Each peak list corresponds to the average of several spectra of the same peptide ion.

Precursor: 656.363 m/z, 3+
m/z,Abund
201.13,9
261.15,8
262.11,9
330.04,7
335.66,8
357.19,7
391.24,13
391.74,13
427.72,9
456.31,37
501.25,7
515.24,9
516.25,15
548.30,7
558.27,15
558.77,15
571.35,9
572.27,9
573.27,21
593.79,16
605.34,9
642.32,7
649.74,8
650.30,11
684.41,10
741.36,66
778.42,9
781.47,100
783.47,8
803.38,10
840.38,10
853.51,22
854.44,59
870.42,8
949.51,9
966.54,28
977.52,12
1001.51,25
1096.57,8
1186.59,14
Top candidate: RPFN[+0.9840]GPALFNAPLDPVLK
Confidence: 0.99
Other contenders: none
Calculated mass: 1966.0676 Da
Backbone bonds with an ion: 11 of 17
Order taken from the database: R1-N4, P15-K18
Interpreted peaks:
| m/z | ion |
|---|---|
| 261.15 | int. LF |
| 262.11 | int. FN |
| 335.66 | b6 2+ |
| 391.24 | y7 2+ |
| 427.72 | b8 2+ |
| 456.31 | y4 |
| 501.25 | b9 2+ |
| 516.25 | b4 |
| 548.30 | y10-H2O 2+ |
| 558.27 | b10 2+ |
| 558.77 | b10 2+ isotope |
| 571.35 | y5 |
| 573.27 | b5 |
| 593.79 | b11 2+ |
| 605.34 | y11-NH3 2+ |
| 642.32 | b12 2+ |
| 684.41 | y6 |
| 741.36 | b7 |
| 781.47 | y7 |
| 854.44 | b8 |
| 949.51 | y9-NH3 |
| 966.54 | y9 |
| 1001.51 | b9 |
| 1096.57 | y10-NH3 |
| 1186.59 | b11 |

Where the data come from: Derived from Zea mays. Fragmentation = CID.